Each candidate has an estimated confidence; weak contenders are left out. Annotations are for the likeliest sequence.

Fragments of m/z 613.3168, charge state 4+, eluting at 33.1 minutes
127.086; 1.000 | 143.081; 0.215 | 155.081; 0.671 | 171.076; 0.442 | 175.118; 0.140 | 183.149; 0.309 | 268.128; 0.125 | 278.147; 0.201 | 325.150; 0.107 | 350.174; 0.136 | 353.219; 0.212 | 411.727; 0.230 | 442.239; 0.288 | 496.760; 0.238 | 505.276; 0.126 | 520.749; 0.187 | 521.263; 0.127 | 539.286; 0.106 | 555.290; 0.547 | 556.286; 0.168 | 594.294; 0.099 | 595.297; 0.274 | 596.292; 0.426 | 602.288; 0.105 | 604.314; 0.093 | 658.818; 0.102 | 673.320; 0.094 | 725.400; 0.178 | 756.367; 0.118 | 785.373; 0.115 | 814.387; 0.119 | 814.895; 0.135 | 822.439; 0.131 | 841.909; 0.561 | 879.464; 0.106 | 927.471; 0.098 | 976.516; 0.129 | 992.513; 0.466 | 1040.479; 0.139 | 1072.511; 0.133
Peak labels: [(127.086, "a2"), (143.081, "int. P[+15.9949]G-28"), (155.081, "b2"), (171.076, "int. P[+15.9949]G"), (175.118, "y1"), (268.128, "int. P[+15.9949]GP"), (278.147, "y5^2"), (411.727, "y8^2"), (442.239, "y4"), (496.760, "y10^2"), (505.276, "b6"), (555.290, "y5"), (673.320, "b16^2"), (725.400, "y7"), (814.895, "b19^2"), (822.439, "y8"), (879.464, "y9"), (992.513, "y10")]
Plausible peptides:
1. GPPGPVGPSGKDGANGIP[+15.9949]GPIGP[+15.9949]P[+15.9949]GPR (long shot, 35%)

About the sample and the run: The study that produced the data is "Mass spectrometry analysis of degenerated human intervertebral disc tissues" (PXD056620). Material from Homo sapiens was analysed. Conditions of this sample: material: intervertebral disc; clinical group: degenerative disc disease. Proteolysis was carried out with trypsin. Mass spectrometer: Q Exactive HF. Fragmentation method: HCD.